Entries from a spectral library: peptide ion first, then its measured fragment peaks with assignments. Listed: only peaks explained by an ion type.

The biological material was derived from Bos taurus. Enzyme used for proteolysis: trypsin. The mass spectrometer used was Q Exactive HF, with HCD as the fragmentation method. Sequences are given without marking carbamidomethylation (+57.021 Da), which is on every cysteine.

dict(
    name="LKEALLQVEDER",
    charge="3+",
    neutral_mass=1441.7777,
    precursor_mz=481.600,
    moz=np.array([175.119,304.161,314.169,326.205,419.187,442.264,470.261,528.276,530.222,548.228,555.349,647.297,668.429,758.324,775.351]),
    h=np.array([77,100,16,17,26,16,20,34,15,63,39,80,25,39,23]),
    assignment=["y1","y2","int EAL","b6-NH3++","y3","b4","int LQVE","y9-NH3++","y4-H2O","y4","b5","y5","b6","y6-NH3","y6"]
)
Estimated confidence: high

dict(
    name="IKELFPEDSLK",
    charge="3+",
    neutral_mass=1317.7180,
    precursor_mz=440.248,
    moz=np.array([120.081,129.102,130.087,147.113,242.189,260.197,332.109,342.128,344.679,347.229,371.230,429.160,462.255,484.314,518.298,591.297,631.382,688.348]),
    h=np.array([81,45,18,43,11,12,8,25,56,18,20,24,35,12,17,41,10,100]),
    assignment=["imm(F)","y1-H2O","y1-NH3","y1","b2","y2","int EDS","int PED","y6++","y3","b3","int PEDS","y4","b4","int KELF","y5","b5","y6"]
)
Estimated confidence: high

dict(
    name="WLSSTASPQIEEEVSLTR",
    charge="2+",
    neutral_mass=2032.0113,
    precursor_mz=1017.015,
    moz=np.array([159.091,175.119,201.124,229.119,272.176,300.167,387.200,476.280,575.350,628.305,650.837,780.409,833.426,962.477,1075.565,1300.674,1387.704,1458.752,1559.772,1646.839,1733.871]),
    h=np.array([13,23,7,6,43,12,8,10,8,6,10,7,11,18,14,100,54,26,17,9,35]),
    assignment=["imm(W)","y1","int LS","int EV","a2","b2","b3","y4","y5","b6-H2O","y11++","y14++","y7","y8","y9","y11","y12","y13","y14","y15","y16"]
)
Estimated confidence: high

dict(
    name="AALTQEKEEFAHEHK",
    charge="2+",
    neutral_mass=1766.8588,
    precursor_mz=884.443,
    moz=np.array([110.071,143.080,256.167,266.161,284.172,339.201,357.214,413.213,550.270,621.307,742.855,756.856,811.377,840.419,875.431,897.416,1000.480,1008.450,1026.465,1154.551,1218.593,1265.600,1283.602,1394.648,1411.652,1484.700,1512.708]),
    h=np.array([49,27,39,34,100,26,27,24,41,28,38,94,34,22,100,32,28,27,77,81,28,24,64,33,54,41,35]),
    assignment=["imm(H)","b2","b3","y2-H2O","y2","b4-H2O","b4","y3","y4","y5","b13++","y12++","b14++","y14-NH3++","precursor-H2O++","y7","b9","y8-H2O","y8","y9","b11","y10-H2O","y10","y11-NH3","y11","b13","y12"]
)
Estimated confidence: fairly high

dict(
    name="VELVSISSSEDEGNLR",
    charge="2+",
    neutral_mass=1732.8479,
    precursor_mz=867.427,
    moz=np.array([158.092,175.119,185.164,201.123,213.161,229.118,243.135,288.154,342.202,429.232,441.266,459.265,510.298,588.312,703.335,832.378,858.911,919.409,1006.437,1093.473,1206.553,1275.592,1293.590,1392.662]),
    h=np.array([9,47,10,22,8,96,7,8,58,8,7,9,7,23,9,12,16,21,32,100,31,8,100,25]),
    assignment=["y1-NH3","y1","int LV-CO","a2","int LV","b2","int EL","int SIS","b3","int ELVS","b4","y4","b5-H2O","y5","y6","y7","precursor-NH3++","y8","y9","y10","y11","b12","y12","y13"]
)
Estimated confidence: high